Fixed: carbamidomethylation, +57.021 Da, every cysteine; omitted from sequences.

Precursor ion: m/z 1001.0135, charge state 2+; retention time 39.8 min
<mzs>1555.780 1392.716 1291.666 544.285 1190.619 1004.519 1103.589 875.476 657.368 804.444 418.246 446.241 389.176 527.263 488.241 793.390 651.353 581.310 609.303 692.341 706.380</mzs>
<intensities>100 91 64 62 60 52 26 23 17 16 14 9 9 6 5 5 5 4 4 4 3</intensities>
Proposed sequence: FAGGLYTTSVEAFIPNTGR (99%)
Calculated monoisotopic mass: 2000.0003 Da; Error: +6.0 ppm; Matched intensity: 96%; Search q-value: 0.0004
Peak labels: 544.285 y5; 657.368 y6; 804.444 y7; 875.476 y8; 1004.519 y9; 1103.589 y10; 1190.619 y11; 1291.666 y12; 1392.716 y13; 1555.780 y14; 446.241 b5; 609.303 b6; 527.263 y5-NH3; 692.341 b7-H2O; 793.390 b8-H2O; 418.246 a5; 581.310 a6

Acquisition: Sampled organism(s): Arabidopsis thaliana. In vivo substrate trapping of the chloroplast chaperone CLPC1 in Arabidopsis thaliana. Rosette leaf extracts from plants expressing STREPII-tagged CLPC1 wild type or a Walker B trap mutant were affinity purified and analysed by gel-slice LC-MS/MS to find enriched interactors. Proteolytic enzyme: trypsin. The mass spectrometer used for acquisition was Q Exactive.